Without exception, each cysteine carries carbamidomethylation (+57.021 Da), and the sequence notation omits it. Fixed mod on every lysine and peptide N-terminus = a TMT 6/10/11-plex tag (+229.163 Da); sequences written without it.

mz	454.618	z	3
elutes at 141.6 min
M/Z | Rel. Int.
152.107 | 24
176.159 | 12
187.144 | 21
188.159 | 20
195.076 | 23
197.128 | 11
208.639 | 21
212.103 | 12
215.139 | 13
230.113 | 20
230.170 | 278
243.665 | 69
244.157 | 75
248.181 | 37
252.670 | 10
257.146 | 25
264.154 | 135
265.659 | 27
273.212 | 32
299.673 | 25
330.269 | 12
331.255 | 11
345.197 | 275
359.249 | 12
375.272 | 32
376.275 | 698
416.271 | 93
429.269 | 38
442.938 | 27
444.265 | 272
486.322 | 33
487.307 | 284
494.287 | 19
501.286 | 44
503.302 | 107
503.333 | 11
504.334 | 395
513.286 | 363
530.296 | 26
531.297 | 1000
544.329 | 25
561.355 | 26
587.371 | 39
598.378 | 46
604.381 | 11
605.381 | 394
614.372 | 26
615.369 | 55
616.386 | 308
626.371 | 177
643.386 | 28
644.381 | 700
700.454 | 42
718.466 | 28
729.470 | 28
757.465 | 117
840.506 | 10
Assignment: DVSLLTQK, probability 0.99
Modifications: only the fixed ones
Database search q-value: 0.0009
Precursor neutral mass: 1360.832 Da
Identified fragments:
- y1, 376.275
- y2, 504.334
- y2++, 252.670
- y3, 605.381
- y4, 718.466
- b1, 345.197
- b2, 444.265
- b3, 531.297
- b4, 644.381
- b5, 757.465
- y1-NH3, 359.249
- y2-H2O, 486.322
- y2-NH3, 487.307
- y2-NH3++, 244.157
- y3-H2O, 587.371
- y4-H2O, 700.454
- b3-H2O, 513.286
- b4-H2O, 626.371
- b6-H2O, 840.506
- a3, 503.302
- a4, 616.386
- a5, 729.470
- LT-CO internal, 187.144
- LT-H2O internal, 197.128
- TQ-H2O internal, 212.103
- LT internal, 215.139
- TQ internal, 230.113
- tag ion, 230.170

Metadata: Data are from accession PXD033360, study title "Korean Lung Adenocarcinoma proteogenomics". Species of origin: Homo sapiens. Recorded for this sample: material: lung tissue; clinical group: never-smoker lung adenocarcinoma without EGFR or ALK alteration; extract: tryptic peptides, high-pH reversed-phase fraction, global proteome; fraction: 12. The protein sample was treated with trypsin for digestion. These are HCD spectra acquired on Q Exactive.